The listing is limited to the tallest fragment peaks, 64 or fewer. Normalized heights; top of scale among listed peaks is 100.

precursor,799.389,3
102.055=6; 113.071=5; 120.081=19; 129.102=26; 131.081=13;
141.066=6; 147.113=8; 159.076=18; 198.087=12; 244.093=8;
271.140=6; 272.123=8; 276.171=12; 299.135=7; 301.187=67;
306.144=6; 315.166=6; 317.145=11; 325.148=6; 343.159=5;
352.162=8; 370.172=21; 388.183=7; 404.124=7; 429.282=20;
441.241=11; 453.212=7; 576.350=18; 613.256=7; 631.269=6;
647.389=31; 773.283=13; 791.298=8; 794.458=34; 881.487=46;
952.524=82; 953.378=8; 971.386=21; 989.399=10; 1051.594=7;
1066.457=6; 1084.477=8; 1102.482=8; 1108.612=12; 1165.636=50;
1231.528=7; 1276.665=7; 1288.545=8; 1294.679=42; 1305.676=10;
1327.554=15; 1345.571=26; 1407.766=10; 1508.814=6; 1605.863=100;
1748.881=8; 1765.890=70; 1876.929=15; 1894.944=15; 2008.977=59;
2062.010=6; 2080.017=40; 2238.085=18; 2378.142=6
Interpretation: GTGTAN[Deamidated]QC[Carbamidomethyl]PTIEGGVASFAFKPGK [60%]; alternatively GTGTANQ[Deamidated]C[Carbamidomethyl]PTIEGGVASFAFKPGK [40%]
The peaks do not settle the modification site.
Neutral mass: 2395.145 Da
What each peak is, taking the likeliest candidate: E immonium at 102.055; F immonium at 120.081; y1-H2O at 129.102; a2 at 131.081; b2-H2O at 141.066; y1 at 147.113; b2 at 159.076; b3-H2O at 198.087; internal N[Deamidated]Q at 244.093; internal FK at 276.171; b4-H2O at 299.135; y3 at 301.187; internal ASF at 306.144; internal GVAS at 315.166; b4 at 317.145; internal EGGV at 343.159; b5-H2O at 370.172; b5 at 388.183; internal N[Deamidated]QC[Carbamidomethyl] at 404.124; y4 at 429.282; internal SFAF at 453.212; y5 at 576.350; b7-H2O at 613.256; b7 at 631.269; y6 at 647.389; b8-H2O at 773.283; b8 at 791.298; y7 at 794.458; y8 at 881.487; y9 at 952.524; b10-H2O at 971.386; b10 at 989.399; y10 at 1051.594; b11-H2O at 1084.477; b11 at 1102.482; y11 at 1108.612; y12 at 1165.636; b12 at 1231.528; y13-H2O at 1276.665; b13 at 1288.545; y13 at 1294.679; b14-H2O at 1327.554; b14 at 1345.571; y14 at 1407.766; y15 at 1508.814; y16 at 1605.863; y17-NH3 at 1748.881; y17 at 1765.890; y18-NH3 at 1876.929; y19 at 2008.977; y20-H2O at 2062.010; y20 at 2080.017; y22 at 2238.085

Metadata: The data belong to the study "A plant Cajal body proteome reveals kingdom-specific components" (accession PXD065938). The sample derives from Nicotiana benthamiana. Sample conditions: material: leaf nuclear fractions and isolated Cajal bodies; extract: fluorescence-activated sorted nuclei and particles, crosslink reversed; method: label-free, Orbitrap Exploris 480, top20 HCD; pooled peak list. The digest was prepared with trypsin. These are deconvoluted peaks, so an ion of higher charge, the precursor included, can appear at its 1+ m/z.